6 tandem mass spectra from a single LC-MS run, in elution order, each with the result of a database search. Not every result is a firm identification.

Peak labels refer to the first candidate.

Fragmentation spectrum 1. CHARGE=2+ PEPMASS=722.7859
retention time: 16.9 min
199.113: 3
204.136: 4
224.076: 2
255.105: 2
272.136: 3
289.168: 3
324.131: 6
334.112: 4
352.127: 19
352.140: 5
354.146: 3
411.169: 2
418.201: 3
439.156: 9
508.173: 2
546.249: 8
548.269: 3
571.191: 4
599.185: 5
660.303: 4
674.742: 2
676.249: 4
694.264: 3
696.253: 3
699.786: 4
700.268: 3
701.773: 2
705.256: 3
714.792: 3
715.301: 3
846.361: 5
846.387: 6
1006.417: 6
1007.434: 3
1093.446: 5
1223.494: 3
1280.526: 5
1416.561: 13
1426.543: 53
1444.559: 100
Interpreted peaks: 289.17 y2+ | 418.20 y3+ | 660.30 y5+ | 846.39 y6+ | 1006.42 y7+ | 1093.45 y8+ | 352.13 b3+ | 439.16 b4+ | 599.19 b5+ | 272.14 y2-NH3+ | 334.11 b3-H2O+ | 324.13 a3+ | 571.19 a5+ | 1444.56 precursor+
What it could be:
* [Formyl]-HGESC[Carbamidomethyl]WNQENR	very likely, 85%
* something unlisted	long shot, 15%
Molecular formula: C57H81N21O22S; Intensity explained: 55%; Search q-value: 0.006; Neutral mass: 1443.557 Da

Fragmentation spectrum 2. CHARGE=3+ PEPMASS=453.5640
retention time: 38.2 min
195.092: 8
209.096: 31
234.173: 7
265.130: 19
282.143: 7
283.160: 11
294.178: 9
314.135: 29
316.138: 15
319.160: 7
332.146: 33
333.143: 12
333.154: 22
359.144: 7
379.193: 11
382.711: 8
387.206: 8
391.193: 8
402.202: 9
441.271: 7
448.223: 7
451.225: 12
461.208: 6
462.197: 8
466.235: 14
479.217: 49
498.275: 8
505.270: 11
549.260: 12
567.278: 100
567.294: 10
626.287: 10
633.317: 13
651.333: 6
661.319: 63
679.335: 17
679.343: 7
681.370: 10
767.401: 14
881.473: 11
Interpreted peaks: 294.18 y2+ | 466.24 y4+ | 567.28 y5+ | 767.40 y7+ | 651.33 y11++ | 332.15 b3+ | 479.22 b4+ | 679.34 b6+ | 391.19 y3-H2O+ | 448.22 y4-H2O+ | 549.26 y5-H2O+ | 505.27 y9-H2O++ | 314.14 b3-H2O+ | 461.21 b4-H2O+ | 661.32 b6-H2O+ | 451.23 a4+ | 402.20 internal TGDK
What it could be:
* GHHFLSITGDKF	near certain, 99%
Molecular formula: C63H91N17O17; Intensity explained: 61%; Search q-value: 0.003; Neutral mass: 1357.670 Da

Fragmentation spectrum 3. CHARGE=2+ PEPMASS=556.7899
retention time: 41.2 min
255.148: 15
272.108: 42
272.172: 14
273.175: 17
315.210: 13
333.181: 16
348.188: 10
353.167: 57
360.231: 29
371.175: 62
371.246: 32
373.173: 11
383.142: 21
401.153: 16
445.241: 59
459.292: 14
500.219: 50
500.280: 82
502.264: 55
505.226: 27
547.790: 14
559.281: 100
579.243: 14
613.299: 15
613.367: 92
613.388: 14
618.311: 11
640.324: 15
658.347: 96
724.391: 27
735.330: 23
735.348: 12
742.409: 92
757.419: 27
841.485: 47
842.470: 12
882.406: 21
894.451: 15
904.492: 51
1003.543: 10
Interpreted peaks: 272.17 y2+ | 371.25 y3+ | 500.28 y4+ | 613.37 y5+ | 742.41 y6+ | 841.49 y7+ | 272.11 b2+ | 371.18 b3+ | 500.22 b4+ | 613.30 b5+ | 255.15 y2-NH3+ | 724.39 y6-H2O+ | 353.17 b3-H2O+ | 547.79 precursor-H2O++
What it could be:
* C[Pyro-carbamidomethyl]KVEIEVPR	likely, 75%
* something unlisted	long shot, 25%
Neutral mass: 1111.565 Da

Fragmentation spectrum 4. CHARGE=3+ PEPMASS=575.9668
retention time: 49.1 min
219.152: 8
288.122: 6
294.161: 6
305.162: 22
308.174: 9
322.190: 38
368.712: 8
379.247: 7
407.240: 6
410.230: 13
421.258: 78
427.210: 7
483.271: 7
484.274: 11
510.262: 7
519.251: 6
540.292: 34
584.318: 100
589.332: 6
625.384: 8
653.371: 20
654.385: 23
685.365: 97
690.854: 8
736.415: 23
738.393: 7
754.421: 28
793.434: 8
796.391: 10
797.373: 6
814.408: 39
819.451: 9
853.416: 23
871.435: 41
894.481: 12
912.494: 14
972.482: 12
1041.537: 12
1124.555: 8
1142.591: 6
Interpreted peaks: nothing assigned
What it could be: unknown
Neutral mass: 1724.879 Da

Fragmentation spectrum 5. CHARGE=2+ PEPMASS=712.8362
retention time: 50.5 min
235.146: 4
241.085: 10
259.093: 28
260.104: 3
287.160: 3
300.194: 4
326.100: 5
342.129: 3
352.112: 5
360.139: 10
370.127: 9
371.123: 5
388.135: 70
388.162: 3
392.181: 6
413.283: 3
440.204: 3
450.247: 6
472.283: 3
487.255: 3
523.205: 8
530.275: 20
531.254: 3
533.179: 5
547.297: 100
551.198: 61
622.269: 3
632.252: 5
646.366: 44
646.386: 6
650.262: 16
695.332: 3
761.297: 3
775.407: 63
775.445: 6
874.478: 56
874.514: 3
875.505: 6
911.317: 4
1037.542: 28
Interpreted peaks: 450.25 y3+ | 547.30 y4+ | 646.37 y5+ | 775.41 y6+ | 874.48 y7+ | 1037.54 y8+ | 259.09 b2+ | 388.14 b3+ | 551.20 b4+ | 650.26 b5+ | 530.28 y4-NH3+ | 241.09 b2-H2O+ | 370.13 b3-H2O+ | 632.25 b5-H2O+ | 761.30 b6-H2O+ | 360.14 a3+ | 523.21 a4+ | 622.27 a5+ | 392.18 internal EYV
What it could be:
* [Formyl]-TEEYVEVPFQR	very likely, 90%
Molecular formula: C64H93N15O22; Intensity explained: 87%; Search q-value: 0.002; Neutral mass: 1423.658 Da

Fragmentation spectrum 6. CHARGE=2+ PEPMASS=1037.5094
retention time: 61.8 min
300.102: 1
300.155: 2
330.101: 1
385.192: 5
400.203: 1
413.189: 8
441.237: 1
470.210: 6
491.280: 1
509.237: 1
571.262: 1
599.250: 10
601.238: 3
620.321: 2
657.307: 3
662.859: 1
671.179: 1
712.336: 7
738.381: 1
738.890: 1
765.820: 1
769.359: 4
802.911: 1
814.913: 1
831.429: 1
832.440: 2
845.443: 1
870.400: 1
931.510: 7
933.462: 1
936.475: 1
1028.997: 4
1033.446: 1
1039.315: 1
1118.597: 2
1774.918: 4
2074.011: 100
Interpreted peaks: 491.28 y4+ | 620.32 y5+ | 931.51 y8+ | 738.38 y13++ | 802.91 y14++ | 831.43 y15++ | 1774.92 y16+ | 300.10 b3+ | 413.19 b4+ | 470.21 b5+ | 599.25 b6+ | 712.34 b7+ | 769.36 b8+ | 870.40 b9+ | 385.19 a4+ | 1029.00 precursor-NH3++ | 2074.01 precursor+ | 300.16 internal IGE | 441.24 internal PITE | 657.31 internal PITESE
What it could be:
* C[Pyro-carbamidomethyl]GVIGEIGTSWPITESEKK	likely, 70%
* something unlisted	long shot, 30%
Neutral mass: 2073.004 Da

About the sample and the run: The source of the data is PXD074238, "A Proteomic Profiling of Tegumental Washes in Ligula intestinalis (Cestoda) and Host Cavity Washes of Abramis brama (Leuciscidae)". The study characterises the host–parasite interface between Ligula intestinalis plerocercoids and their fish host, the common bream. Proteomes of tegumental washes from the parasite surface and of body cavity washes from infected and uninfected bream were compared, with each sample run in duplicate. Sample details: extract: PBS wash with protease inhibitors. Enzyme: trypsin. Which instrument? timsTOF Pro.